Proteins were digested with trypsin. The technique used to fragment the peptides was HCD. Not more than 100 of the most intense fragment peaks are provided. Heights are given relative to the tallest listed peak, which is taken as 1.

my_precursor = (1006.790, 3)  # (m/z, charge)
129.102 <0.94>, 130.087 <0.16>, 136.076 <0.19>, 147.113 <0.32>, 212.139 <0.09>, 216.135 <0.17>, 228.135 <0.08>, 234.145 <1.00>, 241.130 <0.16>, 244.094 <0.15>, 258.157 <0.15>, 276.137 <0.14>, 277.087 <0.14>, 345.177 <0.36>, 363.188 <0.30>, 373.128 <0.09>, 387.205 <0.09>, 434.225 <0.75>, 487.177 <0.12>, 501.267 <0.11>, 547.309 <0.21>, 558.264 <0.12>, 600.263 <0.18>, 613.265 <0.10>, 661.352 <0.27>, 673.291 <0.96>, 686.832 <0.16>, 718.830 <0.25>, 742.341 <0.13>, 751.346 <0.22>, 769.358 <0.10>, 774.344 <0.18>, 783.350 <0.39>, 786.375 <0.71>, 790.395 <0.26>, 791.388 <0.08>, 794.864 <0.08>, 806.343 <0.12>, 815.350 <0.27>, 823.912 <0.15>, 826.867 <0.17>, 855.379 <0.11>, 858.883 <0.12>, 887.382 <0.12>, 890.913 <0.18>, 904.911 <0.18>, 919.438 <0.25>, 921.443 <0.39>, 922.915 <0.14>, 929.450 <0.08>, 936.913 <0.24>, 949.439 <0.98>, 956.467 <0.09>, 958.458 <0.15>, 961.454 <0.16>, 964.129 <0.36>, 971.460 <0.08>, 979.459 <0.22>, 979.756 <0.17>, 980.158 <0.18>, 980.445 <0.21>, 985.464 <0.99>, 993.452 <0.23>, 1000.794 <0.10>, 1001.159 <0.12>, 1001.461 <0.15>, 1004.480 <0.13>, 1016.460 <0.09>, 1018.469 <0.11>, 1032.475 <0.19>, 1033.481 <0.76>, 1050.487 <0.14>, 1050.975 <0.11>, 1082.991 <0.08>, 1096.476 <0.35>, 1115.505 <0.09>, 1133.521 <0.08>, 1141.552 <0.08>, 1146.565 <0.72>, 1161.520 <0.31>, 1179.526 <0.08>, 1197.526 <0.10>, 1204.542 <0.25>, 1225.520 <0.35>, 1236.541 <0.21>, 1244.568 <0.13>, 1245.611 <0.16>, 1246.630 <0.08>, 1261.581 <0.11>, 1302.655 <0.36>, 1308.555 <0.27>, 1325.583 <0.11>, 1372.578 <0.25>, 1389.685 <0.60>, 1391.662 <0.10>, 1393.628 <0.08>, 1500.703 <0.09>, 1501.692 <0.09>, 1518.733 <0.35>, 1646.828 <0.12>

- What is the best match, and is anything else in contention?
  TREGNDLYM[Oxidation]EM[Oxidation]KESGVINEENIAESK, probability 99%

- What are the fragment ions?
  - 129.102: y1-H2O
- 130.087: y1-NH3
- 136.076: Imm-Y
- 147.113: y1
- 216.135: y2-H2O
- 228.135: int. IN
- 234.145: y2
- 241.130: b2-NH3
- 244.094: int. NE
- 258.157: b2
- 276.137: int. M[Oxidation]K
- 277.087: int. M[Oxidation]E
- 345.177: y3-H2O
- 363.188: y3
- 434.225: y4
- 487.177: int. NEEN
- 547.309: y5
- 558.264: b5
- 613.265: b10++
- 661.352: y6
- 673.291: b6
- 686.832: y13-NH3++
- 786.375: b7
- 790.395: y7
- 806.343: b13-H2O++
- 815.350: b13++
- 823.912: y15++
- 887.382: b15++
- 919.438: y8
- 921.443: a8
- 936.913: b16++
- 949.439: b8
- 985.464: p-CH4SO+++
- 993.452: b17++
- 1000.794: p-H2O+++
- 1016.460: y9-NH3
- 1032.475: b9-CH4SO
- 1033.481: y9
- 1096.476: b9
- 1146.565: y10
- 1161.520: b10-CH4SO
- 1179.526: b20++
- 1197.526: a10
- 1225.520: b10
- 1236.541: b21++
- 1302.655: y12
- 1308.555: b11-CH4SO
- 1389.685: y13
- 1501.692: y14-NH3
- 1518.733: y14
- 1646.828: y15

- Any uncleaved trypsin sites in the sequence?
  It contains 2, located after R2 and K12.

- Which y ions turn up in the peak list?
  y1, y2, y3, y4, y5, y6, y7, y8, y9, y10, y12, y13, y14 and y15.